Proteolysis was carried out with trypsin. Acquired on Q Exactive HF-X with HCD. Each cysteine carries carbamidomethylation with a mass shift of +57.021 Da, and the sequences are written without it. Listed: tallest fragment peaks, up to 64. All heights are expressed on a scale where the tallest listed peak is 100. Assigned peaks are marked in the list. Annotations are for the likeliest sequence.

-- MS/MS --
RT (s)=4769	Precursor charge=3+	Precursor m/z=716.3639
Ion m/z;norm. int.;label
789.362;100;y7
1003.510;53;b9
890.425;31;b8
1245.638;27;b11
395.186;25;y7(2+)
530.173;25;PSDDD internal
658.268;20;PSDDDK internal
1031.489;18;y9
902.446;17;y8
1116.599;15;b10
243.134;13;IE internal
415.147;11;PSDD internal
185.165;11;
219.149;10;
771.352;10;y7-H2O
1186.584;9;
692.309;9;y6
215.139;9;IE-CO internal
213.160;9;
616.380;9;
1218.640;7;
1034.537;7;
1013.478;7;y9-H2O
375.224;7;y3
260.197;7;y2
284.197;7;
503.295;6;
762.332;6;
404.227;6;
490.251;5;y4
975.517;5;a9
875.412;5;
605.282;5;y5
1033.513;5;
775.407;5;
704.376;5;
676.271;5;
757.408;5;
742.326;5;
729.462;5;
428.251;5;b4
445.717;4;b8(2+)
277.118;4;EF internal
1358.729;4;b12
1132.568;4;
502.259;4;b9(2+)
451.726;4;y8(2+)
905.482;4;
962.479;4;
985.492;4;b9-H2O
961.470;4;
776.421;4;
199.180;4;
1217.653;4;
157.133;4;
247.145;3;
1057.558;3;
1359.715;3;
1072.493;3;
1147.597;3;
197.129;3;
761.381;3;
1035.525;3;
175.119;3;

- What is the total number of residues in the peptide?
  19 residues.

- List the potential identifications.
  KIGEFEADLIELPSDDDKL
Conf.: 99%

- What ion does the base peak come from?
  The peak at m/z 789.362 is assigned to y7, which represents the last 7 residues (PSDDDKL), charge 1+.

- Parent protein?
  Uncharacterized protein (Esi_0012_0033, D8LDF5), residues 332 to 350.

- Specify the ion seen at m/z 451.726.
  You are looking at y8(2+) at m/z 451.726, which corresponds to the last 8 residues (LPSDDDKL), charge 2+.